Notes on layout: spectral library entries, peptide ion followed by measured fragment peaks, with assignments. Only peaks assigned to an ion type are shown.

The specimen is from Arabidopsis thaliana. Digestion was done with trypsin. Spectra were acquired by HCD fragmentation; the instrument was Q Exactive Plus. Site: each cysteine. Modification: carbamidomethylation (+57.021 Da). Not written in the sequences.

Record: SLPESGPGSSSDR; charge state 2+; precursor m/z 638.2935
m/z = 1075.466 | intensity = 274 | assignment = y11
m/z = 978.407 | intensity = 323 | assignment = y10
m/z = 960.402 | intensity = 73 | assignment = y10-H2O
m/z = 849.369 | intensity = 999 | assignment = y9
m/z = 762.337 | intensity = 330 | assignment = y8
m/z = 745.307 | intensity = 75 | assignment = y8-NH3
m/z = 705.312 | intensity = 366 | assignment = y7
m/z = 687.309 | intensity = 67 | assignment = y7-H2O
m/z = 608.258 | intensity = 97 | assignment = y6
m/z = 538.235 | intensity = 218 | assignment = y11²⁺
m/z = 529.234 | intensity = 122 | assignment = y11-H2O²⁺
m/z = 464.208 | intensity = 87 | assignment = y4
m/z = 353.161 | intensity = 58 | assignment = y7²⁺
m/z = 314.135 | intensity = 148 | assignment = internal PES
m/z = 227.102 | intensity = 525 | assignment = internal PE
m/z = 217.081 | intensity = 56 | assignment = internal ES
m/z = 201.123 | intensity = 85 | assignment = b2
m/z = 199.107 | intensity = 559 | assignment = internal PE-CO
m/z = 175.119 | intensity = 419 | assignment = y1
m/z = 173.129 | intensity = 540 | assignment = a2
m/z = 158.092 | intensity = 59 | assignment = y1-NH3
Estimated probability: 99%